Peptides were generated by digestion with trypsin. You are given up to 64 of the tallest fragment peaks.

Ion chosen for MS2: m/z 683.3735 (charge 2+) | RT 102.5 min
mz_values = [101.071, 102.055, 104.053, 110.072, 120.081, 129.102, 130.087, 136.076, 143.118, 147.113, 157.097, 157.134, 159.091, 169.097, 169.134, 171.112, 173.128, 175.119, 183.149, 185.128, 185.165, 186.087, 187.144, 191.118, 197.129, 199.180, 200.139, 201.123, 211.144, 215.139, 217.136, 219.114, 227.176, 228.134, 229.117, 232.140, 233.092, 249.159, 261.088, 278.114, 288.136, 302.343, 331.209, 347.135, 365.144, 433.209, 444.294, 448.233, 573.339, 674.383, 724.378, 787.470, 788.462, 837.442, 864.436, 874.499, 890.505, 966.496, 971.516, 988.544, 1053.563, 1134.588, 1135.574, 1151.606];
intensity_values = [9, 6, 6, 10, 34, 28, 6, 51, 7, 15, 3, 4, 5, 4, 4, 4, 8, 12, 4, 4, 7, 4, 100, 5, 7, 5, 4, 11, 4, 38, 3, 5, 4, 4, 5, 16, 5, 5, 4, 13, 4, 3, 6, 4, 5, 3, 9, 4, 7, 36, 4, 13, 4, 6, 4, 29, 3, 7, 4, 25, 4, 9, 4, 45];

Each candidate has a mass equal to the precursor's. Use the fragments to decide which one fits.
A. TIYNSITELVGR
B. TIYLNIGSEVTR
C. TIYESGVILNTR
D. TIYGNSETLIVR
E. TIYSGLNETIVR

A (TIYNSITELVGR).

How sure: 0.99
Assigned peaks: 187.144 -> a2; 136.076 -> immonium Y; 1151.606 -> y10; 215.139 -> b2; 674.383 -> y6; 874.499 -> y8; 129.102 -> internal-VG-CO; 988.544 -> y9; 232.140 -> y2; 278.114 -> internal-YN; 787.470 -> y7; 175.119 -> y1; 201.123 -> internal-SI; 444.294 -> y4; 173.128 -> internal-SI-CO; 573.339 -> y5; 197.129 -> b2-H2O; 102.055 -> immonium E; 331.209 -> y3; 365.144 -> internal-YNS; 971.516 -> y9-NH3; 347.135 -> internal-YNS-H2O; 157.097 -> internal-VG